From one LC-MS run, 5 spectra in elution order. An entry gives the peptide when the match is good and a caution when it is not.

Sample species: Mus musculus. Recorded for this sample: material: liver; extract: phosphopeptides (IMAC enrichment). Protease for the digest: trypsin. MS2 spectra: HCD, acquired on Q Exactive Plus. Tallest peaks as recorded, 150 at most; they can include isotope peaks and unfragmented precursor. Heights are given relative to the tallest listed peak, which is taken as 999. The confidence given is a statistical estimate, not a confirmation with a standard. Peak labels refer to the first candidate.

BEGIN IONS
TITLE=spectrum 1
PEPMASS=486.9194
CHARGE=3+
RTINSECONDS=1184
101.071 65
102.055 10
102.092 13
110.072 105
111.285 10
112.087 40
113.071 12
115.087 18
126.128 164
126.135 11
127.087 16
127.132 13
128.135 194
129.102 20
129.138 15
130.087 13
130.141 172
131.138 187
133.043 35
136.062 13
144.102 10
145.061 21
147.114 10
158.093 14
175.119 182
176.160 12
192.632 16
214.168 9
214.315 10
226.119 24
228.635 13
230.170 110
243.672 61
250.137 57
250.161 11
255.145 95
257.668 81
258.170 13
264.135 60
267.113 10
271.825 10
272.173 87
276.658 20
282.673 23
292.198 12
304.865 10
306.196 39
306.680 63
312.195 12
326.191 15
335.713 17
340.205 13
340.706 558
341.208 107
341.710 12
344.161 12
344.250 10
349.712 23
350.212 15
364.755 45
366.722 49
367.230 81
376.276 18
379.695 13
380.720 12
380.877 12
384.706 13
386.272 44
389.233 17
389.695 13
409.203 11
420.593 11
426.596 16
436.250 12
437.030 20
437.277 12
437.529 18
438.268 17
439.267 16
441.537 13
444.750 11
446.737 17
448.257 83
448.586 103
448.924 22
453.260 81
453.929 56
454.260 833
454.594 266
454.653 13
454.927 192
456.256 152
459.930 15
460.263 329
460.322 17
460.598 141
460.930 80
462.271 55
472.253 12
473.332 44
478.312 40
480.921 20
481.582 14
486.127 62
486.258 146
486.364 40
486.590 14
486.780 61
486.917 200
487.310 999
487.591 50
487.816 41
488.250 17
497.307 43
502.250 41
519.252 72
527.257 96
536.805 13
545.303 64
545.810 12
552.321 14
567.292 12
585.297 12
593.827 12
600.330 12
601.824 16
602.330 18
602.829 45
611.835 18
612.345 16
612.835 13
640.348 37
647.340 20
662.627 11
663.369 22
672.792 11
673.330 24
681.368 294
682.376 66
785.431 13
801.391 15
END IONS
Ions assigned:
| m/z | ion |
|---|---|
| 101.071 | Q immonium |
| 112.087 | R-NH3 immonium |
| 126.128 | reporter |
| 126.135 | reporter |
| 127.132 | reporter |
| 128.135 | reporter |
| 129.138 | reporter |
| 130.141 | reporter |
| 131.138 | reporter |
| 158.093 | y1-NH3 |
| 175.119 | y1 |
| 226.119 | int(QP) |
| 228.635 | y4++ |
| 230.170 | tag ion |
| 255.145 | y2-NH3 |
| 257.668 | b2++ |
| 258.170 | b2++ iso1 |
| 272.173 | y2 |
| 306.196 | b3++ |
| 340.706 | b4-H3PO4++ |
| 341.208 | b4-H3PO4++ iso1 |
| 341.710 | b4-H3PO4++ iso2 |
| 386.272 | b1 |
| 389.233 | b5-H3PO4++ |
| 389.695 | b4++ |
| 453.260 | b6-H3PO4++ |
| 454.260 | parent-H3PO4+++ |
| 454.594 | parent-H3PO4+++ iso1 |
| 454.927 | parent-H3PO4+++ iso2 |
| 456.256 | y4 |
| 480.921 | parent-H2O+++ |
| 486.917 | parent+++ |
| 497.307 | b2-NH3 |
| 502.250 | b6++ |
| 545.303 | b8-H3PO4++ |
| 545.810 | b8-H3PO4++ iso1 |
| 567.292 | y5-NH3 |
| 593.827 | b9-H3PO4++ |
| 681.368 | y6 |
| 682.376 | y6 iso1 |
Top candidate: (+229.16)-RQPS(+79.97)PQPSPR
P(correct): 99%
Competing matches: nothing close
Calculated monoisotopic mass: 1457.7343 Da
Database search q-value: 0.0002

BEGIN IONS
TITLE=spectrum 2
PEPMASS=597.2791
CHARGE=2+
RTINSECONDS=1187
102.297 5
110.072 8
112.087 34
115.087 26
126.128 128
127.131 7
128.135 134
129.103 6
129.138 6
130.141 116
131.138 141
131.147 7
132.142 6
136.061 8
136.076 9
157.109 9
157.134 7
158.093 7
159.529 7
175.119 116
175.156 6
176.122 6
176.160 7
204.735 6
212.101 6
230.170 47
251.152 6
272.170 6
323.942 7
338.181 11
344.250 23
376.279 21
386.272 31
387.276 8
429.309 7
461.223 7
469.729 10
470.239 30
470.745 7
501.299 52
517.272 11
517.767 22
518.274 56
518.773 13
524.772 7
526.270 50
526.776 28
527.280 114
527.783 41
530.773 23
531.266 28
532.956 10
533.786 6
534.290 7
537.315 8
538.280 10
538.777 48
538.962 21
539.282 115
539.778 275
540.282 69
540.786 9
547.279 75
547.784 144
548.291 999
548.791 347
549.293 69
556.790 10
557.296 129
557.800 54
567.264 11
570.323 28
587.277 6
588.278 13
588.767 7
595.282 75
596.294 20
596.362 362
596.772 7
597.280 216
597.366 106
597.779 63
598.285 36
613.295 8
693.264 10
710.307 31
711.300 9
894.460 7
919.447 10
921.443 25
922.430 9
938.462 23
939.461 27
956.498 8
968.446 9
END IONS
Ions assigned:
| m/z | ion |
|---|---|
| 112.087 | R-NH3 immonium |
| 126.128 | reporter |
| 127.131 | reporter |
| 128.135 | reporter |
| 129.138 | reporter |
| 130.141 | reporter |
| 131.138 | reporter |
| 131.147 | reporter |
| 132.142 | reporter iso1 |
| 136.076 | Y immonium |
| 157.109 | y1-H2O |
| 158.093 | y1-NH3 |
| 175.119 | y1 |
| 176.122 | y1 iso1 |
| 230.170 | tag ion |
| 338.181 | y2 |
| 386.272 | b1 |
| 387.276 | b1 iso1 |
| 501.299 | b2 |
| 548.291 | parent-H3PO4++ |
| 548.791 | parent-H3PO4++ iso1 |
| 549.293 | parent-H3PO4++ iso2 |
| 570.323 | b3-H3PO4 |
| 588.278 | parent-H2O++ |
| 588.767 | parent-NH3++ |
| 595.282 | y5-H3PO4 |
| 597.280 | parent++ |
| 597.779 | parent++ iso1 |
| 598.285 | parent++ iso2 |
| 693.264 | y5 |
| 710.307 | y6-H3PO4 |
Top candidate: (+229.16)-RDS(+79.97)TSYR
P(correct): 90%
Competing matches: (+229.16)-RDSTS(+79.97)YR, probability 10%
The site of the modification is ambiguous.
Calculated monoisotopic mass: 1192.5441 Da
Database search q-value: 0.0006

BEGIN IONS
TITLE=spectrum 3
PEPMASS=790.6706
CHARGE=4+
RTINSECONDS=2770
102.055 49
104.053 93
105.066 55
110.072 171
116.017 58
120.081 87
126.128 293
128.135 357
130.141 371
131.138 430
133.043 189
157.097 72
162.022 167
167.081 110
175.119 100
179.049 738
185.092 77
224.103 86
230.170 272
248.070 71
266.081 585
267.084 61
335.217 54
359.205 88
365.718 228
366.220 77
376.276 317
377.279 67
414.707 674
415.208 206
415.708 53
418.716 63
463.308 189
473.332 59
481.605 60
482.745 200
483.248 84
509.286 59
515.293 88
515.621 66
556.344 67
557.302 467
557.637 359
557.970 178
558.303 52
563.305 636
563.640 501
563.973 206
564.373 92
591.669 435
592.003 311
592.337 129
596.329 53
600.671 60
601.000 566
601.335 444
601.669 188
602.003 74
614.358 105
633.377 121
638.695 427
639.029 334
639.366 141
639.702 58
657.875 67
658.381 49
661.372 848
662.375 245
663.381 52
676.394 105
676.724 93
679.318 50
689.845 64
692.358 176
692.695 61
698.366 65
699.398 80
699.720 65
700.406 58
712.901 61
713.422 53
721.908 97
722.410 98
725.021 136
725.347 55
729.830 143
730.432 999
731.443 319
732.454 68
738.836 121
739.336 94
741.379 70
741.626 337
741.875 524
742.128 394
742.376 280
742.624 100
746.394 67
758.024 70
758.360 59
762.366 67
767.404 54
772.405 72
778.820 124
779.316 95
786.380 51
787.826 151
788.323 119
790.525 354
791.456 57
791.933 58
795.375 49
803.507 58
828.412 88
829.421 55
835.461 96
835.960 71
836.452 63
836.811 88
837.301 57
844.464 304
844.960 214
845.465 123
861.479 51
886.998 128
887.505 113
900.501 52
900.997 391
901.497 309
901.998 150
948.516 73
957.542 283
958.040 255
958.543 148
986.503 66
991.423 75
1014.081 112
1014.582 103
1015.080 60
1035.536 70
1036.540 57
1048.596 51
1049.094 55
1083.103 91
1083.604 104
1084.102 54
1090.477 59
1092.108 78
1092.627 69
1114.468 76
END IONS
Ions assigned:
| m/z | ion |
|---|---|
| 104.053 | M immonium |
| 110.072 | H immonium |
| 126.128 | reporter |
| 128.135 | reporter |
| 130.141 | reporter |
| 131.138 | reporter |
| 157.097 | int(PS-CO) |
| 167.081 | int(PS-H2O) |
| 185.092 | int(PS) |
| 230.170 | tag ion |
| 365.718 | y5-H3PO4++ |
| 366.220 | y5-H3PO4++ iso1 |
| 376.276 | y1 |
| 377.279 | y1 iso1 |
| 414.707 | y5++ |
| 415.208 | y5++ iso1 |
| 415.708 | y5++ iso2 |
| 463.308 | y2 |
| 481.605 | b9+++ |
| 515.293 | b10+++ |
| 563.305 | b12+++ |
| 563.640 | b12+++ iso1 |
| 563.973 | b12+++ iso2 |
| 601.000 | b13+++ |
| 601.335 | b13+++ iso1 |
| 601.669 | b13+++ iso2 |
| 602.003 | b13+++ iso3 |
| 614.358 | b7++ |
| 633.377 | y4-H3PO4 |
| 638.695 | b14+++ |
| 639.029 | b14+++ iso1 |
| 639.366 | b14+++ iso2 |
| 639.702 | b14+++ iso3 |
| 657.875 | b8++ |
| 658.381 | b8++ iso1 |
| 676.394 | b15+++ |
| 676.724 | b15+++ iso1 |
| 712.901 | b9-H2O++ |
| 721.908 | b9++ |
| 722.410 | b9++ iso1 |
| 730.432 | y5-H3PO4 |
| 803.507 | b3 |
| 828.412 | y5 |
| 829.421 | y5 iso1 |
| 900.997 | b13++ |
| 901.497 | b13++ iso1 |
| 901.998 | b13++ iso2 |
| 957.542 | b14++ |
| 958.040 | b14++ iso1 |
| 958.543 | b14++ iso2 |
| 1014.081 | b15++ |
| 1014.582 | b15++ iso1 |
| 1015.080 | b15++ iso2 |
| 1035.536 | y8-H3PO4 |
| 1036.540 | y8-H3PO4 iso1 |
| 1048.596 | b16-H2O++ |
| 1049.094 | b16-H2O++ iso1 |
| 1092.108 | b17-H2O++ |
Top candidate: (+229.16)-K(+229.16)TDLSSHSQTSGILLSSMPST(+79.97)SK(+229.16)
P(correct): 50%
Competing matches: (+229.16)-K(+229.16)TDLSSHSQTSGILLSSMPS(+79.97)TSK(+229.16), probability 45%
The site of the modification is ambiguous.

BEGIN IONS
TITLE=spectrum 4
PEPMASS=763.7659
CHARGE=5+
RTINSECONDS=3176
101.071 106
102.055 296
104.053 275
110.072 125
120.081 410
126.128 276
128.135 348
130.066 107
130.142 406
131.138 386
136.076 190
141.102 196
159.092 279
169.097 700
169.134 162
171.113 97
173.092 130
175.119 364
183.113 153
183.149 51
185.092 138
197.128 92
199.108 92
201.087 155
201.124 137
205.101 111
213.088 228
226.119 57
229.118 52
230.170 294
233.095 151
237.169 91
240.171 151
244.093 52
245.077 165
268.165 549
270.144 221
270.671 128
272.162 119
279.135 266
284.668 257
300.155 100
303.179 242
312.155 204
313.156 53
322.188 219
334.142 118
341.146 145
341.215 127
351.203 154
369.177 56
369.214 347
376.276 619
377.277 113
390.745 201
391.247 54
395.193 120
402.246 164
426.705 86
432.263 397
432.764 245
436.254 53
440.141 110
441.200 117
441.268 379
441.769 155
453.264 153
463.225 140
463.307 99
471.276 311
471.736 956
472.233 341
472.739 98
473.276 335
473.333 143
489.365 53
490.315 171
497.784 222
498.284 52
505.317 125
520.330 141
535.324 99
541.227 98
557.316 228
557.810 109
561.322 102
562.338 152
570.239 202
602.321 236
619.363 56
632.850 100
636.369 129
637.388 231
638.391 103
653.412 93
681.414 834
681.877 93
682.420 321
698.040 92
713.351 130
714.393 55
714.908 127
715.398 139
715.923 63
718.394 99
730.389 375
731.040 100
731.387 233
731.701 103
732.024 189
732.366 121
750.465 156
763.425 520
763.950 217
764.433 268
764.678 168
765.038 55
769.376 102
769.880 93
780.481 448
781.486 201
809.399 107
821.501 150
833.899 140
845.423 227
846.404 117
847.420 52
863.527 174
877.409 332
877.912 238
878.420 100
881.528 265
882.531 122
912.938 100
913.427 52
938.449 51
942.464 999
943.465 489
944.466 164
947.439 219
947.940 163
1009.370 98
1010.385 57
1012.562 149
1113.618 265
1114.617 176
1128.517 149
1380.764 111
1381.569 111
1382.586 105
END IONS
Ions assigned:
| m/z | ion |
|---|---|
| 101.071 | Q immonium |
| 102.055 | E immonium |
| 104.053 | M immonium |
| 126.128 | reporter |
| 128.135 | reporter |
| 130.142 | reporter |
| 131.138 | reporter |
| 175.119 | y1 |
| 230.170 | tag ion |
| 268.165 | int(PAV) |
| 270.144 | int(TPA) |
| 300.155 | int(EAV) |
| 303.179 | y2 |
| 312.155 | int(PVD) |
| 313.156 | int(PVD) iso1 |
| 334.142 | int(TMT) |
| 341.146 | int(PDQ) |
| 369.214 | int(TPAV) |
| 402.246 | y3 |
| 436.254 | int(PAVPA) |
| 441.200 | int(PVDE) |
| 453.264 | b3-H2O |
| 463.225 | y8-NH3++ |
| 471.276 | b3 |
| 471.736 | y8++ |
| 472.233 | y8++ iso1 |
| 472.739 | y8++ iso2 |
| 473.276 | y4 |
| 535.324 | int(PAVPAV) |
| 541.227 | int(PDQEA) |
| 570.239 | int(PVDEE) |
| 602.321 | y5 |
| 681.414 | b5 |
| 682.420 | b5 iso1 |
| 713.351 | y6-NH3 |
| 730.389 | y6 |
| 731.387 | y6 iso1 |
| 780.481 | b6 |
| 781.486 | b6 iso1 |
| 845.423 | y7 |
| 863.527 | b7-H2O |
| 881.528 | b7 |
| 882.531 | b7 iso1 |
| 942.464 | y8 |
| 943.465 | y8 iso1 |
| 944.466 | y8 iso2 |
| 1012.562 | b8 |
| 1113.618 | b9 |
| 1114.617 | b9 iso1 |
| 1128.517 | y10 |
| 1380.764 | b12 |
Top candidate: (+229.16)-GPSPLVTMTPAVPAVT(+79.97)PVDEESSDGEPDQEAVQR
P(correct): 45%
Competing matches: (+229.16)-GPSPLVTMTPAVPAVTPVDEESS(+79.97)DGEPDQEAVQR, probability 20%; (+229.16)-GPSPLVTMTPAVPAVTPVDEES(+79.97)SDGEPDQEAVQR, probability 20%
The site of the modification is ambiguous.

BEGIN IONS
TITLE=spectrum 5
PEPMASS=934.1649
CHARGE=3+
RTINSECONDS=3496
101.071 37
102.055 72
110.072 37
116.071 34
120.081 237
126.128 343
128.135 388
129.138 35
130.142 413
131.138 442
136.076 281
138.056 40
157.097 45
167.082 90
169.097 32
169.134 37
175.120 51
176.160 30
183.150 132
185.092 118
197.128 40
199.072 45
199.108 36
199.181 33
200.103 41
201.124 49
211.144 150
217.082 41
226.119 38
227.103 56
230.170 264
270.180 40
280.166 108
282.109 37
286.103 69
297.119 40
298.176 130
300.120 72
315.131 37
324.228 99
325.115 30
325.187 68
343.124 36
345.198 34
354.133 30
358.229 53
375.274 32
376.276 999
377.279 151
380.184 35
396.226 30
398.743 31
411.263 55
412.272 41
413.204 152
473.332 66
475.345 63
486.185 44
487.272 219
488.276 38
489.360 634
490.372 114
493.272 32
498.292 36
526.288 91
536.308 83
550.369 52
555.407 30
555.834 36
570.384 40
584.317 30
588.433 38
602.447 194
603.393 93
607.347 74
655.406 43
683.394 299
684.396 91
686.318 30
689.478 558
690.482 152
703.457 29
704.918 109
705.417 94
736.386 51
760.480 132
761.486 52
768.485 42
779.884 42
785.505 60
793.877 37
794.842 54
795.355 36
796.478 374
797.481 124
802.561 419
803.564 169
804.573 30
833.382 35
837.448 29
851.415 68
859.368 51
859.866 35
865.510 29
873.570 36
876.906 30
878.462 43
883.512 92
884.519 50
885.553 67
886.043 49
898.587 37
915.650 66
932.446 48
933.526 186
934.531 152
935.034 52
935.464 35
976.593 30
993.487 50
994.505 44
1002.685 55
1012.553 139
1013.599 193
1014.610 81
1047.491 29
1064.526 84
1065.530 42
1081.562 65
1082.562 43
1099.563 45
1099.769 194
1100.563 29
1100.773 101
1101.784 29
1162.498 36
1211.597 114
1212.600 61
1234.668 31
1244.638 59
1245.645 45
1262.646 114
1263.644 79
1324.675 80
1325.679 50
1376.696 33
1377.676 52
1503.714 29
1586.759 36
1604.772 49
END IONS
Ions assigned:
| m/z | ion |
|---|---|
| 101.071 | Q immonium |
| 102.055 | E immonium |
| 126.128 | reporter |
| 128.135 | reporter |
| 129.138 | reporter |
| 130.142 | reporter |
| 131.138 | reporter |
| 136.076 | Y immonium |
| 157.097 | int(PS-CO) |
| 167.082 | int(PS-H2O) |
| 169.134 | int(PV-CO) |
| 185.092 | int(PS) |
| 197.128 | int(PV) |
| 199.072 | int(SE-H2O) |
| 199.108 | int(EP-CO) |
| 201.124 | int(IS) |
| 217.082 | int(SE) |
| 227.103 | int(EP) |
| 230.170 | tag ion |
| 280.166 | int(PSI-H2O) |
| 298.176 | int(PSI) |
| 358.229 | b1 |
| 376.276 | y1 |
| 377.279 | y1 iso1 |
| 411.263 | int(PSIL) |
| 487.272 | b2 |
| 488.276 | b2 iso1 |
| 489.360 | y2 |
| 498.292 | int(PSILS) |
| 526.288 | int(PVISE) |
| 550.369 | y8++ |
| 602.447 | y3 |
| 683.394 | b4 |
| 684.396 | b4 iso1 |
| 689.478 | y4 |
| 690.482 | y4 iso1 |
| 768.485 | a5 |
| 796.478 | b5 |
| 797.481 | b5 iso1 |
| 802.561 | y5 |
| 803.564 | y5 iso1 |
| 804.573 | y5 iso2 |
| 883.512 | b6 |
| 884.519 | b6 iso1 |
| 915.650 | y6 |
| 994.505 | y16-NH3++ |
| 1002.685 | y7 |
| 1012.553 | b7 |
| 1244.638 | b9-H2O |
| 1245.645 | b9-H2O iso1 |
| 1262.646 | b9 |
| 1263.644 | b9 iso1 |
| 1376.696 | b10 |
| 1503.714 | b12-NH3 |
Top candidate: (+229.16)-QEPVISESYNGST(+79.97)PSILSLIK(+229.16)
P(correct): 55%
Competing matches: (+229.16)-QEPVISESYNGS(+79.97)TPSILSLIK(+229.16), probability 35%; (+229.16)-QEPVISES(+79.97)YNGSTPSILSLIK(+229.16), probability 5%
The site of the modification is ambiguous.